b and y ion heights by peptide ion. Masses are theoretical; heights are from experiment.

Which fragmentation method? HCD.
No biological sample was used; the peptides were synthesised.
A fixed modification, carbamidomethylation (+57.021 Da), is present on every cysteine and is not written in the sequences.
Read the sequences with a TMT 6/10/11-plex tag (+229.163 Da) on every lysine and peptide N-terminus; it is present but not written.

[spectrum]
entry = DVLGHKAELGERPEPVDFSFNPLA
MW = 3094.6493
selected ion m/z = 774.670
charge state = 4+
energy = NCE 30
peak_mz | Relative | ion
203.139 | 0.03 | y2+
300.192 | 0.25 | y3+
345.197 | 0.02 | b1+
414.235 | 0.02 | y4+
554.848 | 0.02 | b6++
588.677 | 0.01 | b12+++
590.366 | 0.01 | b7++
654.887 | 0.02 | b8++
664.042 | 0.04 | b14+++
729.416 | 0.06 | b16+++
767.758 | 0.36 | b17+++
804.461 | 0.01 | b11++
816.781 | 0.16 | b18+++
845.792 | 0.38 | b19+++
882.512 | 0.01 | b12++
894.815 | 0.25 | b20+++
917.827 | 0.04 | y23+++
932.829 | 1.00 | b21+++
995.560 | 0.01 | b14++

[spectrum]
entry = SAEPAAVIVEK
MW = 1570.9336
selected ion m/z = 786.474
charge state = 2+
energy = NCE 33
peak_mz | Relative | ion
317.202 | 0.20 | b1+
376.276 | 0.41 | y1+
388.239 | 0.32 | b2+
505.318 | 0.25 | y2+
517.282 | 1.00 | b3+
604.387 | 0.26 | y3+
614.335 | 0.06 | b4+
685.372 | 0.14 | b5+
717.471 | 0.29 | y4+
756.409 | 0.23 | b6+
816.539 | 0.14 | y5+
855.477 | 0.31 | b7+
887.576 | 0.13 | y6+
958.613 | 0.04 | y7+
968.561 | 0.17 | b8+
1055.666 | 0.69 | y8+
1067.630 | 0.11 | b9+
1184.709 | 0.08 | y9+
1196.672 | 0.09 | b10+
1255.746 | 0.07 | y10+

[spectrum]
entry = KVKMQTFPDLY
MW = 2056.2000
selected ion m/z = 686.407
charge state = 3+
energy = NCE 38
peak_mz | Relative | ion
182.081 | 0.48 | y1+
294.218 | 0.05 | b1++
295.165 | 0.25 | y2+
507.245 | 0.18 | y4+
522.381 | 0.20 | b3++
587.428 | 0.18 | b1+
587.901 | 0.25 | b4++
651.930 | 0.71 | b5++
702.454 | 0.87 | b6++
775.988 | 0.52 | b7++
882.028 | 1.00 | b9++
938.570 | 0.04 | b10++

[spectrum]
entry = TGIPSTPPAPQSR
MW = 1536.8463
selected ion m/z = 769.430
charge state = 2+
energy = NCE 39
peak_mz | Relative | ion
175.119 | 0.17 | y1+
262.151 | 0.05 | y2+
331.218 | 0.32 | b1+
376.706 | 0.02 | y7++
388.239 | 1.00 | b2+
390.210 | 0.01 | y3+
427.230 | 0.11 | y8++
487.262 | 0.18 | y4+
501.323 | 0.55 | b3+
558.299 | 0.04 | y5+
598.376 | 0.02 | b4+
655.352 | 0.11 | y6+
685.408 | 0.09 | b5+
752.405 | 0.33 | y7+
786.456 | 0.09 | b6+
853.453 | 0.03 | y8+
940.485 | 0.04 | y9+
1037.537 | 0.28 | y10+
1150.621 | 0.02 | y11+
1207.643 | 0.04 | y12+

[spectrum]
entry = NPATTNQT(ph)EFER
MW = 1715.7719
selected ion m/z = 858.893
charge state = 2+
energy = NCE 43
peak_mz | Relative | ion
175.119 | 0.80 | y1+
304.162 | 0.06 | y2+
344.213 | 1.00 | b1+
441.266 | 0.14 | b2+
451.230 | 0.25 | y3+
512.303 | 0.25 | b3+
580.273 | 0.13 | y4+
613.351 | 0.15 | b4+
714.398 | 0.10 | b5+
828.441 | 0.08 | b6+
956.500 | 0.05 | b7+

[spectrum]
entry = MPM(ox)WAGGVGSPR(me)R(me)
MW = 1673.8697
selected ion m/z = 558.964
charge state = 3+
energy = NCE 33
peak_mz | Relative | ion
189.135 | 0.53 | y1+
228.656 | 0.11 | y3++
272.172 | 0.04 | y4++
300.682 | 0.15 | y5++
350.217 | 0.07 | y6++
361.211 | 1.00 | b1+
378.727 | 0.13 | y7++
407.238 | 0.16 | y8++
442.757 | 0.17 | y9++
456.304 | 0.12 | y3+
458.263 | 0.02 | b2+
535.796 | 0.19 | y10++
543.336 | 0.09 | y4+
600.358 | 0.28 | y5+
605.299 | 0.70 | b3+
657.840 | 0.53 | y12++
699.426 | 0.03 | y6+
743.878 | 0.09 | b12++
756.448 | 0.05 | y7+
791.378 | 0.14 | b4+
813.469 | 0.19 | y8+
862.415 | 0.06 | b5+
884.506 | 0.06 | y9+
919.437 | 0.03 | b6+
976.458 | 0.12 | b7+
1075.527 | 0.02 | b8+

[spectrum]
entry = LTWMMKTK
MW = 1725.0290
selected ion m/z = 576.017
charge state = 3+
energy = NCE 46
peak_mz | Relative | ion
343.254 | 0.88 | b1+
376.276 | 0.66 | y1+
417.794 | 0.07 | y3++
444.302 | 1.00 | b2+
477.323 | 0.87 | y2+
483.315 | 0.13 | y4++
548.835 | 0.20 | y5++
625.364 | 0.05 | b6++
630.381 | 0.71 | b3+
641.874 | 0.16 | y6++
692.398 | 0.21 | y7++
761.422 | 0.69 | b4+
834.581 | 0.15 | y3+
892.462 | 0.26 | b5+
965.622 | 0.16 | y4+
1096.662 | 0.13 | y5+
1282.742 | 0.05 | y6+
1383.789 | 0.04 | y7+

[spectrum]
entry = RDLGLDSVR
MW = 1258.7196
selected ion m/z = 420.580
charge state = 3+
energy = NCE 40
peak_mz | Relative | ion
175.119 | 0.62 | y1+
193.639 | 0.18 | b1++
251.153 | 0.36 | b2++
274.187 | 0.08 | y2+
336.206 | 0.12 | b4++
361.219 | 0.60 | y3+
392.748 | 0.08 | b5++
450.261 | 1.00 | b6++
476.246 | 0.45 | y4+
493.777 | 0.14 | b7++
501.298 | 0.03 | b2+
589.330 | 0.10 | y5+
646.352 | 0.22 | y6+
671.404 | 0.04 | b4+
759.436 | 0.09 | y7+
874.463 | 0.05 | y8+
899.515 | 0.07 | b6+

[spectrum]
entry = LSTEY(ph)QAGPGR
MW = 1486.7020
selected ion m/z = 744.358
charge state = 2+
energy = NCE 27
peak_mz | Relative | ion
175.119 | 0.37 | y1+
232.140 | 0.06 | y2+
329.193 | 0.42 | y3+
343.254 | 1.00 | b1+
386.215 | 0.46 | y4+
430.286 | 0.34 | b2+
457.252 | 0.20 | y5+
531.334 | 0.11 | b3+
585.310 | 0.07 | y6+
660.377 | 0.35 | b4+
828.340 | 0.21 | y7+
903.406 | 0.08 | b5+
957.383 | 0.08 | y8+
1031.465 | 0.12 | b6+
1058.430 | 0.17 | y9+
1102.502 | 0.28 | b7+
1145.462 | 0.40 | y10+
1159.523 | 0.27 | b8+
1313.598 | 0.15 | b10+

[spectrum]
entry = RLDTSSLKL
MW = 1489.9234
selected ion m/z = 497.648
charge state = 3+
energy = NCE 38
peak_mz | Relative | ion
132.102 | 0.03 | y1+
193.639 | 0.05 | b1++
307.695 | 1.00 | b3++
358.219 | 0.03 | b4++
386.271 | 0.05 | b1+
401.735 | 0.05 | b5++
445.251 | 0.08 | b6++
489.360 | 0.33 | y2+
499.355 | 0.01 | b2+
501.793 | 0.06 | b7++
602.444 | 0.08 | y3+
614.382 | 0.04 | b3+
689.476 | 0.08 | y4+
776.508 | 0.04 | y5+
877.556 | 0.11 | y6+
889.494 | 0.02 | b6+
1002.578 | 0.03 | b7+